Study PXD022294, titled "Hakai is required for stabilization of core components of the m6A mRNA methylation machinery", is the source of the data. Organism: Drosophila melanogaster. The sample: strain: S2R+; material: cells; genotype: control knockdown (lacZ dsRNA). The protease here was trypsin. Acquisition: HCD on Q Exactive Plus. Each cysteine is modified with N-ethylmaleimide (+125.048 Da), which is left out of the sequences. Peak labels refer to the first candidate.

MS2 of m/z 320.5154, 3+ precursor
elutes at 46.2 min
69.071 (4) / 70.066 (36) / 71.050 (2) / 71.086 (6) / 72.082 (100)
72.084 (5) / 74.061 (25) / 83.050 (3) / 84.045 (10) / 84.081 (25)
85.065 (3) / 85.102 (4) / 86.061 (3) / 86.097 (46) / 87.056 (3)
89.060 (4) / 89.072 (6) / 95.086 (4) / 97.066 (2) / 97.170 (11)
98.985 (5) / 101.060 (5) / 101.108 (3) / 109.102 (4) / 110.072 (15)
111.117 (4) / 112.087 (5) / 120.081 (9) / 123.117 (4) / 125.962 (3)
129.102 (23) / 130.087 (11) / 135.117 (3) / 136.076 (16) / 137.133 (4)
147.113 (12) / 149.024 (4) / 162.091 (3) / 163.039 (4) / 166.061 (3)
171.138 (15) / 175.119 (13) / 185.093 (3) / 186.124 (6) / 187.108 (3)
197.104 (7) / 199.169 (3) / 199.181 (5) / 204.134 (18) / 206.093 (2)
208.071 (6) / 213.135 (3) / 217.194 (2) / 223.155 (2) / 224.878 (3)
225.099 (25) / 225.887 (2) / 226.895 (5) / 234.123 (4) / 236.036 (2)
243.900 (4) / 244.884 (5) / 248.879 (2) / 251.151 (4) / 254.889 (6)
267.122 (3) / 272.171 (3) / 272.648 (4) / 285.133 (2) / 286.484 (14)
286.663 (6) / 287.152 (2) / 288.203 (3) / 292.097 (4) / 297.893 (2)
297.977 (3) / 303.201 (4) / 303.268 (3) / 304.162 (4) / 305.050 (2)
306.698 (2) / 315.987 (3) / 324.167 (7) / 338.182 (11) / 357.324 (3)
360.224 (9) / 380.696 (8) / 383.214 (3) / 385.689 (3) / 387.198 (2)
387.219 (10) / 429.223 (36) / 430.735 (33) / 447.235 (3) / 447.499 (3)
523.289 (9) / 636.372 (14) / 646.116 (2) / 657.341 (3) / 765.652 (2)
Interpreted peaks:
y1 +K: 147.113
y1^2: 74.061
y2 +G: 204.134
y3 +V: 303.201
y4 +G: 360.224
y5 +Y: 523.289
y6 +L: 636.372
y7^2 +H: 387.219
y8^2 +S: 430.735
b2 +VS: 187.108
b3 +H: 324.167
b6 +LYG: 657.341
y1-18: 129.102
y1-17: 130.087
y2-18: 186.124
int SH-28: 197.104
int HL-28: 223.155
int SH: 225.099
int HL: 251.151
int SHL: 338.182
imm(V): 72.082
imm(K-17): 84.081
imm(L/I): 86.097
imm(K): 101.108
imm(H): 110.072
imm(Y): 136.076
Best hit: VSHLYGVGK (prob. 99%)
Modified residues: none | Elemental formula: C44H70N12O12 | Precursor error: +0.8 ppm | Intensity explained: 54% | Backbone bonds with an ion: 8 of 8 | Protein: Rho GTPase activating protein at 15B, isoform C (RhoGAP15B, Q9VX92) | Residues the ladder does not order: none